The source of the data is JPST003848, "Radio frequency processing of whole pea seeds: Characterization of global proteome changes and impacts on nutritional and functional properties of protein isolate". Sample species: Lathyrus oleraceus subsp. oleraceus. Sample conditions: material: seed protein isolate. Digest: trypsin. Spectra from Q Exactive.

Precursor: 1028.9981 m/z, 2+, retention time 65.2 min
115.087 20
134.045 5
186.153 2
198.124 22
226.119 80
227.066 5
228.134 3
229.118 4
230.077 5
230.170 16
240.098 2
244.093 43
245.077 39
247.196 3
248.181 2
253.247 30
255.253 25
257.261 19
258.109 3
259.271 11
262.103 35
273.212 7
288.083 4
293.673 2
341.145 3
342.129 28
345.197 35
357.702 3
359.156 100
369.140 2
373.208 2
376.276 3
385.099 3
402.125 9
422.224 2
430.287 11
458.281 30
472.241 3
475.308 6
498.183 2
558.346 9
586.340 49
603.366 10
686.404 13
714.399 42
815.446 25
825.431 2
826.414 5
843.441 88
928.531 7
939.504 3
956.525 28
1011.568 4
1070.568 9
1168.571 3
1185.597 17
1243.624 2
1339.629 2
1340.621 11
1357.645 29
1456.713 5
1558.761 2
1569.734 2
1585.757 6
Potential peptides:
- [TMT6plex]-DLQQEINDGDVEIPQD	high, 99%
PTMs: a TMT 6/10/11-plex tag on the N-terminus | Molecular formula: C83[13C]4H138N21[15N]O35 | Theoretical neutral mass: 2055.9799 Da | Backbone bonds with an ion: 14 of 15 | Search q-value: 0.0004 | Order taken from the database: G9-D10
Peak labels:
359.156 y_3
843.441 b_5
226.119 PQ internal
586.340 b_3
244.093 y_2-18
714.399 b_4
245.077 y_2-17
345.197 b_1
262.103 y_2
458.281 b_2
1357.645 b_10
956.525 b_6
342.129 y_3-17
815.446 a_5
198.124 PQ-28 internal
1185.597 b_8
230.170 cleaved tag
686.404 a_4
1340.621 b_10-17
430.287 a_2
558.346 a_3
402.125 NDGD internal
1070.568 b_7
928.531 a_6
1585.757 b_12
230.077 ND internal
826.414 b_5-17
134.045 y_1
1456.713 b_11
288.083 DGD internal
229.118 VE internal
472.241 y_4
258.109 QE internal
1168.571 b_8-17
341.145 y_3-18
939.504 b_6-17
228.134 IN internal
1339.629 b_10-18
240.098 QE-18 internal
825.431 b_5-18